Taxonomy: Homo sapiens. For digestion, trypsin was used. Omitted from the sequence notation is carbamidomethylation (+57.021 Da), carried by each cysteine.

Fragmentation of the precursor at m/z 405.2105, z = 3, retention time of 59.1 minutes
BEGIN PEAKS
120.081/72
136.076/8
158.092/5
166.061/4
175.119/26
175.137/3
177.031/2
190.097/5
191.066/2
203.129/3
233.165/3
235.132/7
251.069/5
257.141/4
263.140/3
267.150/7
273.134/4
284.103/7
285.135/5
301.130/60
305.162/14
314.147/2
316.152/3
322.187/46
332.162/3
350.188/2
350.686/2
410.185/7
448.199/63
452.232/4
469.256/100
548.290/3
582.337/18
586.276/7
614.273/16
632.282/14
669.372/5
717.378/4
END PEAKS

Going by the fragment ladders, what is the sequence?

From precursor m/z 405.2105 and charge 3+, the neutral mass comes to 1212.610 Da.

Stepping through the y ions from the C-terminus, beginning from water plus a proton (19.018):
y1 175.119: +156.101 = R
y2 322.187: +147.068 = F
y3 469.256: +147.069 = F
y4 582.337: +113.081 = L/I
y5 669.372: +87.035 = S
MH+ minus the last y ion: 544.24 = an open gap

We read the b series from the N-terminus, starting from a proton (1.007):
b2 301.130: +300.123 = possibly H + Y, or N + W (order not shown)
b3 448.199: +147.069 = F
b5 632.282: +184.083 = possibly P + S (order not shown)

Between the cleavages of b 448.199 and y 669.372, by the precursor mass: 97.05 = P

Together the steps give <300.123>FPSLFFR, with each open stretch written as its mass. L = Leu or Ile.

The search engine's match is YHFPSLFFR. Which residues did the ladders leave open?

The gap of 300.123 is YH, calculated 300.122.
The whole peptide comes to 1212.608 Da, against 1212.610 measured.

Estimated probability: 99%
Annotation:
mz,ion
175.119,y1
322.187,y2
469.256,y3
235.132,y3^2
582.337,y4
669.372,y5
301.130,b2
448.199,b3
632.282,b5
158.092,y1-NH3
305.162,y2-NH3
452.232,y3-NH3
614.273,b5-H2O
257.141,internal HF-CO
285.135,internal HF
332.162,internal FPS
120.081,imm(F)
136.076,imm(Y)